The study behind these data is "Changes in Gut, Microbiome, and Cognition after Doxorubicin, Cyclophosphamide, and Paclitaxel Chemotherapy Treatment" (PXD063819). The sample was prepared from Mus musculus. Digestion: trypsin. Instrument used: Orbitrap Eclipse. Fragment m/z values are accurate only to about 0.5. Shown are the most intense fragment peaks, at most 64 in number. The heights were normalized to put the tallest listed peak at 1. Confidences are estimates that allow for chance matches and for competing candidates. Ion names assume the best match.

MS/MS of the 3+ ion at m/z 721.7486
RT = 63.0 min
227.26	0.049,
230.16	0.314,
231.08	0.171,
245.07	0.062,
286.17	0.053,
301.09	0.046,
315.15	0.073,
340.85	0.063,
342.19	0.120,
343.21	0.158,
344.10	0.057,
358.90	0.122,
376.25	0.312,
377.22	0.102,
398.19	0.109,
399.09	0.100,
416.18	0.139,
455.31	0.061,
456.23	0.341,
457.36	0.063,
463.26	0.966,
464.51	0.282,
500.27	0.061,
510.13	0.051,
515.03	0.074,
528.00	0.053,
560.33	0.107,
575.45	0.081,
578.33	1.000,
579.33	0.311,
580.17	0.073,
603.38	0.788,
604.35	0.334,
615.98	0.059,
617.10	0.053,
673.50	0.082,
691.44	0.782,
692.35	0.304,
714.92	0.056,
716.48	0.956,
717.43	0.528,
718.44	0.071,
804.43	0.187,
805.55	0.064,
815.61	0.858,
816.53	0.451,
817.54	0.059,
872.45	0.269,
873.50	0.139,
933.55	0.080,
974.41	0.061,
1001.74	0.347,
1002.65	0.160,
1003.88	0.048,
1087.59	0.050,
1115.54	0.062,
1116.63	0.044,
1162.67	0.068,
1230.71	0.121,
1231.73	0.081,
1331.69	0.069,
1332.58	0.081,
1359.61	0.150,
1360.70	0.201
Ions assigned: 578.33 -> y3, 463.26 -> y2, 716.48 -> b4, 815.61 -> b5, 603.38 -> b3, 691.44 -> y4, 717.43 -> b4 13C, 816.53 -> b5 13C, 1001.74 -> b7, 456.23 -> b2, 604.35 -> b3 13C, 376.25 -> y1, 579.33 -> y3 13C, 692.35 -> y4 13C, 872.45 -> b6, 804.43 -> y5, 1002.65 -> b7 13C, 343.21 -> b1, 1359.61 -> b10, 873.50 -> b6 13C, 358.90 -> b4++, 1230.71 -> b9, 560.33 -> y3-H2O, 377.22 -> y1 13C, 575.45 -> a3, 1231.73 -> b9 13C, 933.55 -> y6, 315.15 -> a1, 1162.67 -> y8, 805.55 -> y5 13C, 457.36 -> b2 13C, 1115.54 -> b8, 615.98 -> b9++, 1116.63 -> b8 13C
Peptide candidates:
1. (+229.16)-ILFIVGENDELLDSK(+229.16), probability 99%
PTMs: a TMT 6/10/11-plex tag on the N-terminus and a TMT 6/10/11-plex tag on K15
Monoisotopic mass: 2162.2240 Da
Explained intensity: 79%
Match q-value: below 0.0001
Precursor neutral mass: 2162.224 Da
Order taken from the database: none